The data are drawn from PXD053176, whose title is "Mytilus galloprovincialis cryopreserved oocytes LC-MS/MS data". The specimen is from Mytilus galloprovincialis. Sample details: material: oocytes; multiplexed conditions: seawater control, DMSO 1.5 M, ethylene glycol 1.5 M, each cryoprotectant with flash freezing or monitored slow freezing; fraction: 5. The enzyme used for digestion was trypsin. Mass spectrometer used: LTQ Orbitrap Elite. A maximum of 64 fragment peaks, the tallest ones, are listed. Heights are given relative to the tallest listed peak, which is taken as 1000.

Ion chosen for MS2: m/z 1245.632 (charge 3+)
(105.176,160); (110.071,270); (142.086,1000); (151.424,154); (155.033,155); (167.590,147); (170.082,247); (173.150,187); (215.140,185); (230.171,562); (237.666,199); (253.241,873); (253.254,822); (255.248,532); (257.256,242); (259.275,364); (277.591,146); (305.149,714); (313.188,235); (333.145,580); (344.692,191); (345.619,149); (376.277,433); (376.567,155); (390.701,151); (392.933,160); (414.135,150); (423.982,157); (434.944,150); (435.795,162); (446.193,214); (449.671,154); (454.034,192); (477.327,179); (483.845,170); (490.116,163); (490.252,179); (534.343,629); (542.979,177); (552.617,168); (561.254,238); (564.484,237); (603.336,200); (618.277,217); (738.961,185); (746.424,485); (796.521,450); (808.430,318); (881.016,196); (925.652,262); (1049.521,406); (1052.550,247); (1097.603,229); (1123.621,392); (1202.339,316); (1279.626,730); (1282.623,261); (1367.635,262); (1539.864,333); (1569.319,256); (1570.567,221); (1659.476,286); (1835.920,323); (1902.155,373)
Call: [TMT6plex]-EMIGFNQVMPGVADMIHEVQVEGTFPDGTK[TMT6plex] (confidence 0.90)
Mods: a TMT 6/10/11-plex tag on the N-terminus and a TMT 6/10/11-plex tag on K30
Formula: C159[13C]8H262N38[15N]2O50S3
Intensity explained: 21%
Bonds covered: 8 of 29
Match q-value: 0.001
Fragment ions:
| m/z | ion |
|---|---|
| 1279.63 | b9 |
| 534.34 | y3 |
| 230.17 | cleaved tag |
| 746.42 | y5 |
| 376.28 | y1 |
| 1049.52 | b7 |
| 110.07 | imm(H) |
| 603.34 | b3 |
| 490.25 | b2 |
| 477.33 | y2 |